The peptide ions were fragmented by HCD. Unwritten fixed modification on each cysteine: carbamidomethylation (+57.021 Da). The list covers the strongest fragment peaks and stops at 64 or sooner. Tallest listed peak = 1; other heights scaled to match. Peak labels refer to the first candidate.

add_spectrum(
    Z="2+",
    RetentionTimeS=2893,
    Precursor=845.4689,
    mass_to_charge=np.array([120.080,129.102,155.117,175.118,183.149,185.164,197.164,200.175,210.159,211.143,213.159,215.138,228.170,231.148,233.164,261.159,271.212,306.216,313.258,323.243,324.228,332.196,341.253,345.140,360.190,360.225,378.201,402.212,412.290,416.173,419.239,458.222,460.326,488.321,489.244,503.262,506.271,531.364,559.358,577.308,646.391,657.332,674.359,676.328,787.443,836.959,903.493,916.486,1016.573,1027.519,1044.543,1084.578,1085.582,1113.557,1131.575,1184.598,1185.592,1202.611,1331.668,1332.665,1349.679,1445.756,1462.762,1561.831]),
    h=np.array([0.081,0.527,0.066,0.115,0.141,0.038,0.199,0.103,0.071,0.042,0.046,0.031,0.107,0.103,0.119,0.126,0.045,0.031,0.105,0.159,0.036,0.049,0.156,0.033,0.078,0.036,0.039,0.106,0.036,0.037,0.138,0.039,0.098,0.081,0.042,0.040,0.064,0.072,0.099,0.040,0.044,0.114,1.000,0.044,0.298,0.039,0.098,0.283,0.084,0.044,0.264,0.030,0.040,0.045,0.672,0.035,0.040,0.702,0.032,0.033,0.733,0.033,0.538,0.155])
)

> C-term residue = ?
Arginine, written R.

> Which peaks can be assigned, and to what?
{"120.080": "imm F", "175.118": "y1", "185.164": "int. VL-CO", "200.175": "a2", "210.159": "b2-H2O", "211.143": "b2-NH3", "213.159": "int. VL", "228.170": "b2", "233.164": "int. LF-CO", "261.159": "int. LF", "313.258": "a3", "323.243": "b3-H2O", "324.228": "b3-NH3", "332.196": "int. LFA", "341.253": "b3", "345.140": "int. SQE", "360.225": "int. VLF", "402.212": "y3-NH3", "416.173": "int. ASQE", "419.239": "y3", "458.222": "int. SQEI", "460.326": "a4", "488.321": "b4", "489.244": "y4-NH3", "506.271": "y4", "531.364": "a5", "559.358": "b5", "577.308": "y5", "646.391": "b6", "657.332": "y6-NH3", "674.359": "y6", "787.443": "y7", "836.959": "p-NH3^2+", "903.493": "b8", "916.486": "y8", "1016.573": "b9", "1027.519": "y9-NH3", "1044.543": "y9", "1113.557": "y10-H2O", "1131.575": "y10", "1184.598": "y11-H2O", "1185.592": "y11-NH3", "1202.611": "y11", "1331.668": "y12-H2O", "1332.665": "y12-NH3", "1349.679": "y12", "1462.762": "y13", "1561.831": "y14"}

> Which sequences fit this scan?
KVLFASQEIPASPFR - firm, 99%

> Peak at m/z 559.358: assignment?
The identity of the m/z 559.358 peak is b5: the first 5 residues (KVLFA), charge 1+.

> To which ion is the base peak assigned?
Ion y6 is the peak at m/z 674.359: the last 6 residues (PASPFR), charge 1+.